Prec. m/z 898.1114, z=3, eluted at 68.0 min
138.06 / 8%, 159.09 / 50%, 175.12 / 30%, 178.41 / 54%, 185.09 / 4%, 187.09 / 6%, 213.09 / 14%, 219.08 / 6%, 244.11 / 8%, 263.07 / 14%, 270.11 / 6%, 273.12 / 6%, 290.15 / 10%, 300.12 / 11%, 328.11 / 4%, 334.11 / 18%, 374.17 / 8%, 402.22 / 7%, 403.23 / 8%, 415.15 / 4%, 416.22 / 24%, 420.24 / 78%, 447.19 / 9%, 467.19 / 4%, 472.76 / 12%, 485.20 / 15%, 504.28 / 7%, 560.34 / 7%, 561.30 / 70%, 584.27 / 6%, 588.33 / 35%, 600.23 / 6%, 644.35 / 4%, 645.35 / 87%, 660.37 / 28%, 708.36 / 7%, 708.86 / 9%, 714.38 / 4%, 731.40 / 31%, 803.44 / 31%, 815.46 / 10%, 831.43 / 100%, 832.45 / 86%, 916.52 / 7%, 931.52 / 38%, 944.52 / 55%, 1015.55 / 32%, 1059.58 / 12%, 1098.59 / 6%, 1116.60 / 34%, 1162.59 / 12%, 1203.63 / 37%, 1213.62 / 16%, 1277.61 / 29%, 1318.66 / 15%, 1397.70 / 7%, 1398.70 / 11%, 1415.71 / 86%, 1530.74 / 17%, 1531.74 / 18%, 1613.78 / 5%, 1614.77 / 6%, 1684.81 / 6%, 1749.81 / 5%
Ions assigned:
175.12,y1
290.15,y2
403.23,y3
504.28,y4
561.30,y5
660.37,y6
731.40,y7
832.45,y8
931.52,y9
1059.58,y10
1116.60,y11
1203.63,y12
1318.66,y13
1415.71,y14
708.36,y14(2+)
1530.74,y15
420.24,b1
588.33,b3
645.35,b4
831.43,b5
944.52,b6
1015.55,b7
1162.59,b8
1277.61,b9
273.12,y2-NH3
714.38,y7-NH3
1098.59,y11-H2O
1397.70,y14-H2O
1398.70,y14-NH3
1613.78,y16-CH4SO
1684.81,y17-CH4SO
1213.62,b9-CH4SO
560.34,a3
803.44,a5
916.52,a6
185.09,internal DP-CO
213.09,internal DP
219.08,internal AM(+15.99)
244.11,internal GW
263.07,internal M(+15.99)D
300.12,internal PDS
328.11,internal DPD
334.11,internal AM(+15.99)D
415.15,internal DPDS
447.19,internal LAM(+15.99)D
485.20,internal PDSGQ
584.27,internal PDSGQV
159.09,immonium W
708.86,y14(2+) isotope
1531.74,y15 isotope
1614.77,y16-CH4SO isotope
Proposed peptide: (+304.21)-DPAGWLAM(+15.99)DPDSGQVTAVGTLDR
Confidence: 0.99
Chemical formula: C109[13C]7H183N29[15N]2O40S | Cleavages seen: 21 of 22 | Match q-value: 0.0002 | Taxon: Homo sapiens | Neutral mass: 2691.312 Da | Order not shown by the fragments: P2-A3

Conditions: The material is from Homo sapiens. Conditions of this sample: strain: HCT116; material: cell lysate; extract: soluble fraction after 48-58 °C heat gradient; multiplexed treatments: water control, O-acetyl-ADP-ribose, ADP-ribose, nicotinamide, NAD, AMP (1 mM each). Cleavage enzyme: trypsin. Spectra were acquired by HCD fragmentation; the instrument was Orbitrap Fusion Lumos.